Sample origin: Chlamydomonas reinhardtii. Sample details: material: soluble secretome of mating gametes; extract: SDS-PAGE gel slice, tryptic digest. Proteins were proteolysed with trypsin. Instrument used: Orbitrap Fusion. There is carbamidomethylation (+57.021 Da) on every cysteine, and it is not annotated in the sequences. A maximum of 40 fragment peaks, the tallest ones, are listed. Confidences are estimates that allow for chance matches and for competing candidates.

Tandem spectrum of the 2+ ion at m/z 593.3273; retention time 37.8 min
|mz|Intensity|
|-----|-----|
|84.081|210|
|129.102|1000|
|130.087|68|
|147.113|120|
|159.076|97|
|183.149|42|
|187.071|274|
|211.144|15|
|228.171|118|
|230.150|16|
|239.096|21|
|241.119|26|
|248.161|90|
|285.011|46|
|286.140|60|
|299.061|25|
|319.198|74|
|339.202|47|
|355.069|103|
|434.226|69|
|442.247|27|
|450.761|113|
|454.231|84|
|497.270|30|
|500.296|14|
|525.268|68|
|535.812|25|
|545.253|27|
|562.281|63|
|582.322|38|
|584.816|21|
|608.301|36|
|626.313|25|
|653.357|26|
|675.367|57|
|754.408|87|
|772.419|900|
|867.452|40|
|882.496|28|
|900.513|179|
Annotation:
- y1, 147.113
- y2, 248.161
- y3, 319.198
- y4, 434.226
- y5, 562.281
- y6, 675.367
- y7, 772.419
- y8, 900.513
- y8^2, 450.761
- y9^2, 500.296
- y10^2, 535.812
- b2, 187.071
- b3, 286.140
- b8, 867.452
- y1-18, 129.102
- y1-17, 130.087
- y2-18, 230.150
- y5-17, 545.253
- y7-18, 754.408
- y8-18, 882.496
- y8-17^2, 442.247
- a2, 159.076
- p-17^2, 584.816
- internal-PL-28, 183.149
- internal-PL, 211.144
- internal-VK, 228.171
- internal-PLQ, 339.202
- internal-PLQD, 454.231
- internal-PLQDA, 525.268
- internal-PLQDAT, 626.313
- imm K-17, 84.081
Proposed sequence: DAVKPLQDATK
Estimated probability: 99%
Chemical formula: C51H88N14O18
Monoisotopic mass: 1184.6401 Da
Error: -0.0 ppm
Matched intensity: 92%
Backbone bonds with an ion: 10 of 10
From protein: Plastid lipid-associated protein/fibrillin conserved domain-containing protein (CHLRE_03g189300v5, A8IRT4)
Protein positions: 241-251
Neutral mass: 1184.640 Da